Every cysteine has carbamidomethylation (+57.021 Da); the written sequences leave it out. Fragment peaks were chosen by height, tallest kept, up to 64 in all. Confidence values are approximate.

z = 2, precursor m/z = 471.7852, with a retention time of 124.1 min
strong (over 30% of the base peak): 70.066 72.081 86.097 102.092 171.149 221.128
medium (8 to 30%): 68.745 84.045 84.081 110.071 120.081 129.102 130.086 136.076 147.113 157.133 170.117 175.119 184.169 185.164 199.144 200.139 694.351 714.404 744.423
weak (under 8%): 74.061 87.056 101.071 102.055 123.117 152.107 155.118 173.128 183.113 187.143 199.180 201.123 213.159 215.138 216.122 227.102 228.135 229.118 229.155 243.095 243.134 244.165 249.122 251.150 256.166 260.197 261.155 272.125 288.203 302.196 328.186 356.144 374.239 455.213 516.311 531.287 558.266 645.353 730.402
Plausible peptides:
1. VLDVQQIK, probability 60%
2. VVVGDVLNK, probability 20%
Measured neutral mass: 941.556 Da
Marked peaks for the leading candidate:
147.11 y1
260.20 y2
516.31 y4
730.40 y6
213.16 b2
328.19 b3
129.10 y1-H2O
130.09 y1-NH3
185.16 a2
72.08 Imm-V
84.05 Imm-Q-NH3
84.08 Imm-K-NH3
86.10 Imm-L/I
101.07 Imm-Q

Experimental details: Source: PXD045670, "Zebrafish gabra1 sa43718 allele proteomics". The sample was obtained from Danio rerio. The sample: material: whole brain homogenate. Proteins were digested with trypsin. Data acquired on Q Exactive.